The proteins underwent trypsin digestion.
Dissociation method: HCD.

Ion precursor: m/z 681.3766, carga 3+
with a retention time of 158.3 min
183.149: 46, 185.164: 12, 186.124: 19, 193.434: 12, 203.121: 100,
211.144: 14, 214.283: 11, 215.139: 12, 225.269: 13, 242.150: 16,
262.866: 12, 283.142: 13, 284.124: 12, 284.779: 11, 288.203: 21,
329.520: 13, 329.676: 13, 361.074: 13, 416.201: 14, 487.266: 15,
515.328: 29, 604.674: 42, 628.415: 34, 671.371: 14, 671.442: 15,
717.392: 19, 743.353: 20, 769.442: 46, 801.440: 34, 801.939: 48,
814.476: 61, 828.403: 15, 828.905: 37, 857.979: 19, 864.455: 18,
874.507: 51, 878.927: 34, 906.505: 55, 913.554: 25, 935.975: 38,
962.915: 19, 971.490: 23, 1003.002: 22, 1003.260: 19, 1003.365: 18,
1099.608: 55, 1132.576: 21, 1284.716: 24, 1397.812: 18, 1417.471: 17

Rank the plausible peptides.
MVPLGM[Oxidation]LGKGEVGEIINLR
Probability correct: 0.99

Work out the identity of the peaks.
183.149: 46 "n/a", 185.164: 12 "n/a", 186.124: 19 "n/a", 193.434: 12 "n/a", 203.121: 100 "a2+",
211.144: 14 "n/a", 214.283: 11 "n/a", 215.139: 12 "n/a", 225.269: 13 "n/a", 242.150: 16 "n/a",
262.866: 12 "n/a", 283.142: 13 "n/a", 284.124: 12 "n/a", 284.779: 11 "n/a", 288.203: 21 "y2+",
329.520: 13 "n/a", 329.676: 13 "n/a", 361.074: 13 "n/a", 416.201: 14 "n/a", 487.266: 15 "n/a",
515.328: 29 "y4+", 604.674: 42 "y17+++", 628.415: 34 "y5+", 671.371: 14 "n/a", 671.442: 15 "n/a",
717.392: 19 "n/a", 743.353: 20 "n/a", 769.442: 46 "y15-CH4SO++", 801.440: 34 "y15++", 801.939: 48 "y15++ isotope",
814.476: 61 "y7+", 828.403: 15 "n/a", 828.905: 37 "n/a", 857.979: 19 "y16++", 864.455: 18 "n/a",
874.507: 51 "y17-CH4SO++", 878.927: 34 "n/a", 906.505: 55 "y17++", 913.554: 25 "y8+", 935.975: 38 "n/a",
962.915: 19 "n/a", 971.490: 23 "n/a", 1003.002: 22 "n/a", 1003.260: 19 "n/a", 1003.365: 18 "n/a",
1099.608: 55 "y10+", 1132.576: 21 "n/a", 1284.716: 24 "y12+", 1397.812: 18 "y13+", 1417.471: 17 "n/a"